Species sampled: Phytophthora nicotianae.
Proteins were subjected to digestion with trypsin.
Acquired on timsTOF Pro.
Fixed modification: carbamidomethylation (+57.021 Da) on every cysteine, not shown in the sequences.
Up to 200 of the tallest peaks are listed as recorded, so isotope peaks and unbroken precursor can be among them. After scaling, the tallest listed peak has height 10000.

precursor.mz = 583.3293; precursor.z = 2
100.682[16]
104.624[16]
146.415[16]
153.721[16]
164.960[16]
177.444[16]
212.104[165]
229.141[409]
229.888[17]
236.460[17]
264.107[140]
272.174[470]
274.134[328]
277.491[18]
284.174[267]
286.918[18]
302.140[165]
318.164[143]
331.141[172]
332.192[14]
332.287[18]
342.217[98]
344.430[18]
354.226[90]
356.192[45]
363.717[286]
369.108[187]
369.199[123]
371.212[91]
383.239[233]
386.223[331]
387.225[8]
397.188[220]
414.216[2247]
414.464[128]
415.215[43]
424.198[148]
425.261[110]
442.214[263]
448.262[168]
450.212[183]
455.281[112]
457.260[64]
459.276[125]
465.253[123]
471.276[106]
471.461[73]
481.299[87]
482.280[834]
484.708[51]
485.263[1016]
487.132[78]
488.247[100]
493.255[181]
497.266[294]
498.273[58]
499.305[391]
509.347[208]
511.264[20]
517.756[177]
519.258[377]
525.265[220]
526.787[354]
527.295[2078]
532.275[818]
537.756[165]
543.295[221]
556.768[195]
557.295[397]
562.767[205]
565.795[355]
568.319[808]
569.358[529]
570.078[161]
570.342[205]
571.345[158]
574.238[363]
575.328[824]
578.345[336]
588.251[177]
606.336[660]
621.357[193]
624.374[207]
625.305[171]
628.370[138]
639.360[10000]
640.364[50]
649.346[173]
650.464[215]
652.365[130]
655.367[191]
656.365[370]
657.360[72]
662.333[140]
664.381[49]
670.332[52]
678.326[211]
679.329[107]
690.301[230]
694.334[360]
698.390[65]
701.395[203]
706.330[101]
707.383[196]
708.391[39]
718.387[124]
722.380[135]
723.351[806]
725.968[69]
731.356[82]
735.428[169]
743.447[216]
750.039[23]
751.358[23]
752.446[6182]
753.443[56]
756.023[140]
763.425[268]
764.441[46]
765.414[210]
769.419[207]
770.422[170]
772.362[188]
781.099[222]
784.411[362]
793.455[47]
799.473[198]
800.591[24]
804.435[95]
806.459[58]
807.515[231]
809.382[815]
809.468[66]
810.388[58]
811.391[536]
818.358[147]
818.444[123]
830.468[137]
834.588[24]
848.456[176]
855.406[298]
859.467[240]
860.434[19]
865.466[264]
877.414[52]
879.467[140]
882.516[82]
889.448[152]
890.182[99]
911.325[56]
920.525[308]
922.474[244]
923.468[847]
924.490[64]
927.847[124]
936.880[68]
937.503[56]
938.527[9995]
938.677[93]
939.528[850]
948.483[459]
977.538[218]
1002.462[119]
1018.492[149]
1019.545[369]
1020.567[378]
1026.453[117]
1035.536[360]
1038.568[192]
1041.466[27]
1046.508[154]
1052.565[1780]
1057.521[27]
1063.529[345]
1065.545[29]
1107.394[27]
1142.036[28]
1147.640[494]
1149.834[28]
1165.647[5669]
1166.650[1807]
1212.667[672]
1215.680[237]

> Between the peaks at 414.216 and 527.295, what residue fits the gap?
Here the gap is 113.079, a match for leucine or isoleucine (L/I) with its residue mass of 113.084.

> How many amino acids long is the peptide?
A total of 10 residues.

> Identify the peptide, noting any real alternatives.
INWIANAVHK
Reliability: firm

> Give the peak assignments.
y2: 284.174
int. ANAV: 356.192
int. WIA: 371.212
y3: 383.239
a3: 386.223
a3 13C: 387.225
b3-NH3: 397.188
b3: 414.216
a4: 499.305
y9++: 526.787
b4: 527.295
y5: 568.319
y6: 639.360
y6 13C: 640.364
y7-NH3: 735.428
y7: 752.446
y7 13C: 753.443
b7-H2O: 765.414
b8-NH3: 865.466
y8: 938.527
y8 13C: 939.528
b9: 1019.545
y9-NH3: 1035.536
y9: 1052.565
precursor: 1165.647
precursor 13C: 1166.650